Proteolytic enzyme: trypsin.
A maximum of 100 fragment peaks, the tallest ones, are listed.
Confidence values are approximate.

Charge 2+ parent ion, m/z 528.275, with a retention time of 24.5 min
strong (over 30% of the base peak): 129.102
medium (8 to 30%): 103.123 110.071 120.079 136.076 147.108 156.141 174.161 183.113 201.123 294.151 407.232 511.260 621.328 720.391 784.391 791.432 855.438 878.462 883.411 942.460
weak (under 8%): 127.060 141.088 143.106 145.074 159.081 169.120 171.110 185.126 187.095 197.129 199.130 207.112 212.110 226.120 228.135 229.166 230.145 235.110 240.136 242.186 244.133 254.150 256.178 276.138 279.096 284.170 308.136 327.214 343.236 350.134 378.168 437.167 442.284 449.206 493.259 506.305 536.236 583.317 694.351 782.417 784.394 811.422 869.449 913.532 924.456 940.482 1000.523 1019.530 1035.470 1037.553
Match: ISAYDVIM[+15.9949]K
Reliability: 99%
PTMs: oxidation on M8
Formula: C47H78N10O15S
Matched intensity: 52%
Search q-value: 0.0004
Residues whose order the peaks leave open: M8-K9
Ion assignments:
- 129.102: y(1)-H2O
- 942.460: y(8)
- 878.462: y(8)-CH4SO
- 294.151: y(2)
- 791.432: y(7)-CH4SO
- 183.113: b(2)-H2O
- 136.076: immonium Y
- 201.123: b(2)
- 784.391: y(6)
- 621.328: y(5)
- 407.232: y(3)
- 720.391: y(6)-CH4SO
- 254.150: b(3)-H2O
- 449.206: int AYDV
- 506.305: y(4)
- 350.134: int AYD
- 343.236: y(3)-CH4SO
- 437.167: int SAYD
- 378.168: int YDV
- 924.456: y(8)-H2O
- 276.138: y(2)-H2O